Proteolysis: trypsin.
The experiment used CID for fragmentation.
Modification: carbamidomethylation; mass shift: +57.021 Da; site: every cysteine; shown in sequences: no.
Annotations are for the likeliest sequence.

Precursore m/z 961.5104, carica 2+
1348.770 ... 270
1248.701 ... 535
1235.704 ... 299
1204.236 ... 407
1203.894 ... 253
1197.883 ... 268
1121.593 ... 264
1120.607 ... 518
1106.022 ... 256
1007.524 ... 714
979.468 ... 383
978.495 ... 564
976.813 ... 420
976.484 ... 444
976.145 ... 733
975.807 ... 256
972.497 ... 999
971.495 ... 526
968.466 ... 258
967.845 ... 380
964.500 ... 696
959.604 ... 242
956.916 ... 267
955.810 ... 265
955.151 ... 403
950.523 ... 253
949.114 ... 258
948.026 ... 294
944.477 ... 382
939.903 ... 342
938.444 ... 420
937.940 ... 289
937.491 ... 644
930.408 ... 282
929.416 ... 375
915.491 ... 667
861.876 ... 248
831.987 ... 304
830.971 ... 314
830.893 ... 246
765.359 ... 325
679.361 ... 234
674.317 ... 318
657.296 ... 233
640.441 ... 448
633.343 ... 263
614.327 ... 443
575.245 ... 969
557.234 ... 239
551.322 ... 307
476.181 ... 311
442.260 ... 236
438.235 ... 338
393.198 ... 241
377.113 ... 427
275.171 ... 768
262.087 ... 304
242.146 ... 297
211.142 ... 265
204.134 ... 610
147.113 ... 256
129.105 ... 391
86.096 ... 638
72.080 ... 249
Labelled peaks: y1 +K at 147.113; y2 +Q at 275.171; y3 +Y at 438.235; y4 +L at 551.322; y8 at 1007.524; y9 +L at 1120.607; y10 +K at 1248.701; y14^2 at 830.971; b2 +TC at 262.087; b3 +D at 377.113; b4 +V at 476.181; b5 +V at 575.245; b6 +V at 674.317; b8 +KL at 915.491; b5-H2O at 557.234; Imm-V at 72.080; Imm-L/I at 86.096
Sequence: TCDVVVKLPDMILYQK
Posterior probability: 0.99
Modified residues: only the fixed ones; Molecular formula: C86H144N20O25S2; Calculated monoisotopic mass: 1921.0053 Da; Error: +0.5 ppm; Matched intensity: 31%; Bonds covered: 11 of 15